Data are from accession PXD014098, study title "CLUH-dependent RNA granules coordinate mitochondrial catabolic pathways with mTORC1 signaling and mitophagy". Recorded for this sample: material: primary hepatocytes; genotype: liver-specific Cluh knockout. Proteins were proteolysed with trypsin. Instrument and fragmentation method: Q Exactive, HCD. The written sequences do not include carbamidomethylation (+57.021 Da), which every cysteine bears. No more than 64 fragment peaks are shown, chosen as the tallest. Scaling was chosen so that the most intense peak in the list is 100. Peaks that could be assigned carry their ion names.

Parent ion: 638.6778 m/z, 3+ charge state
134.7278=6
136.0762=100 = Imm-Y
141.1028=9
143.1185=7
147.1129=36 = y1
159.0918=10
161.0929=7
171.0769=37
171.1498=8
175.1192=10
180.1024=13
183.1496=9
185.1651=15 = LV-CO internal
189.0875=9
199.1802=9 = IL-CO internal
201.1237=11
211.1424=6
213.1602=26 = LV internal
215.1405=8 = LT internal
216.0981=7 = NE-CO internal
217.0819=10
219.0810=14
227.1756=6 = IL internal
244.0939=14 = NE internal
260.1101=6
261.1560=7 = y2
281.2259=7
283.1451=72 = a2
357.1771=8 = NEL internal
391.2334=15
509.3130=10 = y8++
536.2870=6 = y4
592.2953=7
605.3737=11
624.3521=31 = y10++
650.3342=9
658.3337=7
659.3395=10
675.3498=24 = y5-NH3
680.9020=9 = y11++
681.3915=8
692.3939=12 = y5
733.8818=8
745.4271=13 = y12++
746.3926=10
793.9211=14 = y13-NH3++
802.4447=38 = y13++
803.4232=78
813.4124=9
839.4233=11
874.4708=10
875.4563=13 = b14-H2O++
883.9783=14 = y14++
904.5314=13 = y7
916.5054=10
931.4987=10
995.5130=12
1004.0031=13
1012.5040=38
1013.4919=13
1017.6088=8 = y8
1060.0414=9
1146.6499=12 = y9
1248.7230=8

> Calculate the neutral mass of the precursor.
Applying (m/z − 1.00728) × 3 yields 1913.012 Da.

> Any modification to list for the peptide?
No, none.

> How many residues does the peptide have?
15 residues.

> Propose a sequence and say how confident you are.
FYNELTEILVRFQNK (secure, 99%)

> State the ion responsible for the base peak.
The ion observed at m/z 136.0762 is Imm-Y. It represents the immonium ion of tyrosine.

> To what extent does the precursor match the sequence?
The expected m/z is 638.6755, making the error +3.6 ppm.